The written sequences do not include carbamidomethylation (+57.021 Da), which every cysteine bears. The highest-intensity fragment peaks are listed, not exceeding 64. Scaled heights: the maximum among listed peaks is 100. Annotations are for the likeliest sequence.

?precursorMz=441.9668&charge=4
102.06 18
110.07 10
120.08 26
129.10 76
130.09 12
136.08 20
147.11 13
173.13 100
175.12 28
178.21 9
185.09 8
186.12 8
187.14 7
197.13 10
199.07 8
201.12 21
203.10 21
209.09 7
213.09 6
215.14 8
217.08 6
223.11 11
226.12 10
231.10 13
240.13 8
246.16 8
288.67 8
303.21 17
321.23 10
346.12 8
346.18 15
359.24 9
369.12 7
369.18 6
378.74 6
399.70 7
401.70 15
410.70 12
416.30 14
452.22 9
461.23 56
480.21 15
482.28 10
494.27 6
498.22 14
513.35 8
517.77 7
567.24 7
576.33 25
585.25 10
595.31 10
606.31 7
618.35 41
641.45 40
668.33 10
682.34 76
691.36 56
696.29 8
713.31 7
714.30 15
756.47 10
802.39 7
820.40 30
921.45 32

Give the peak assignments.
- y5, 691.36
- y7^2+, 461.23
- y7, 921.45
- y6, 820.40
- y1, 175.12
- y4, 576.33
- Imm-E, 102.06
- y2, 303.21
- y6-18^2+, 401.70
- y5^2+, 346.18
- b6-17, 714.30
- b4-17, 498.22
- y3, 416.30
- y6^2+, 410.70
- b5-17, 585.25
- y7-18^2+, 452.22
- internal ESE, 346.12
- y4^2+, 288.67
- b3-17^2+, 185.09
- b6-18, 713.31
- y8^2+, 517.77
- y6-18, 802.39
- b3-17, 369.18

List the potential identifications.
QEKESEITEDCLKR, 99%

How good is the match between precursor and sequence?
With a calculated m/z of 441.9663, the error comes to +1.2 ppm.

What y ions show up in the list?
y1, y2, y3, y4, y5, y6, y7 and y8.

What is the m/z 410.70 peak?
The ion y6^2+ accounts for m/z 410.70: the last 6 residues (EDCLKR), charge 2+.